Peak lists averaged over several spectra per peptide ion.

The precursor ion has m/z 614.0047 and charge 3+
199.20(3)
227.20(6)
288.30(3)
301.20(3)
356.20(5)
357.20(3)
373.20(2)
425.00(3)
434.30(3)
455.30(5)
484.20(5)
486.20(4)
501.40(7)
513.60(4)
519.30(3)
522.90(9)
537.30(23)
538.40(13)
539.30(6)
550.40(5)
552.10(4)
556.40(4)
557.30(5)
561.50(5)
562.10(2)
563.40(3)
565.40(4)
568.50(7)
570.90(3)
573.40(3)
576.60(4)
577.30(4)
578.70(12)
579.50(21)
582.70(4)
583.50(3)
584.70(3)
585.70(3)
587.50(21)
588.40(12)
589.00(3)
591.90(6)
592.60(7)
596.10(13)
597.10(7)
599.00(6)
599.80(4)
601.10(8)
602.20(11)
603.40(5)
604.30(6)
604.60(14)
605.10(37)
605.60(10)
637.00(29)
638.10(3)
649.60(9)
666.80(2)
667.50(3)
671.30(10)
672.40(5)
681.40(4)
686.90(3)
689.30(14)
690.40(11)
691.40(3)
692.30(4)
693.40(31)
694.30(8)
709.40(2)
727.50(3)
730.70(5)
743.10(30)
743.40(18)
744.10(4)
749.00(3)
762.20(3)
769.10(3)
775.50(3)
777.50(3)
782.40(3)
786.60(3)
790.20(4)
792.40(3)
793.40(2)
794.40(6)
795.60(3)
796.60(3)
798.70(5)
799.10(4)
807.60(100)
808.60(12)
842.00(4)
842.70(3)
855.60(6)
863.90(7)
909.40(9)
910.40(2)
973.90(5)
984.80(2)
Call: ILEVIVENM(+15.99)SASHLLR
Match probability: 99%
Monoisotopic mass: 1838.9924 Da; Share of listed intensity explained: 32%; Backbone bonds with an ion: 7 of 15
Interpreted peaks: b2 227.20, y2 288.30, b3 356.20, b4 455.30, y9++ 522.90, b5 568.50, y10++ 587.50, y11++ 637.00, b6 667.50, y12++ 693.40, y13++ 743.10, y14++ 807.60

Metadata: The sample is from Schizosaccharomyces pombe. The spectra were recorded with CID fragmentation. Fragment m/z values are accurate only to about 0.5.